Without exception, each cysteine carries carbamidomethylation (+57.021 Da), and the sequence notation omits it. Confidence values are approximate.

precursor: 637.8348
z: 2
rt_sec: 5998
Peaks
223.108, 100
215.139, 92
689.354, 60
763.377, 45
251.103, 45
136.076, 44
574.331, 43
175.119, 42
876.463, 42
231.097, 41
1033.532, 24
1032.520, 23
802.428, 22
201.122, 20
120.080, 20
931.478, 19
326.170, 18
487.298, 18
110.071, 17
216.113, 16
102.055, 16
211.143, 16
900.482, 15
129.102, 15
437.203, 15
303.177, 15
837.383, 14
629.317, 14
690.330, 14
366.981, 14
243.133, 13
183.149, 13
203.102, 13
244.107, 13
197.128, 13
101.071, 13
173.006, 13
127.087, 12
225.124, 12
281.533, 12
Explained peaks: 175.119 y1 +R | 303.177 y2 +Q | 487.298 y4 +AI | 574.331 y5 +S | 689.354 y6 +D | 802.428 y7 +L | 931.478 y8 +E | 1032.520 y9 +T | 243.133 b2 +EL | 225.124 b2-18 | 326.170 b3-18 | 102.055 a1 | 215.139 a2 | 629.317 precursor-17^2+ | 101.071 Imm-Q | 1033.532 y9 iso1
Peptide call: ELTELDSAIQR
Match probability: 0.99
Modifications: none
Error: +2.9 ppm
Matched intensity: 43%
Bond coverage: 8 of 10
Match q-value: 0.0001
Order taken from the database: E1-L2, A8-I9

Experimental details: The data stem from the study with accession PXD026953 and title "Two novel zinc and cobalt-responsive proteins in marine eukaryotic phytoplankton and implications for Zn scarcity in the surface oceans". Sample conditions: organism: Thalassiosira pseudonana; strain: CCMP1335; material: whole cells; treatment: zinc added (no cobalt); time: log phase; medium: EDTA-buffered trace metal seawater medium. Protein digestion was performed with trypsin. The mass spectrometer was Q Exactive.